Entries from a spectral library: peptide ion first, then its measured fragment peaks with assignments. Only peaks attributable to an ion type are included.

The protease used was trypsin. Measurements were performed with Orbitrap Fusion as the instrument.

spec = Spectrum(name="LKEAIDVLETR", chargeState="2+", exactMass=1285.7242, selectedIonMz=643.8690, peak_list=[(175.118, 9, "y1"), (225.159, 5, "b2-NH3"), (242.186, 23, "b2"), (276.166, 22, "y2"), (371.228, 17, "b3"), (442.265, 9, "b4"), (518.295, 11, "y4"), (555.349, 5, "b5"), (587.327, 30, "y10 2+"), (617.361, 30, "y5"), (732.389, 41, "y6"), (845.472, 32, "y7"), (916.510, 55, "y8"), (1027.535, 12, "y9-H2O"), (1045.552, 100, "y9")])
Assignment confidence: 0.99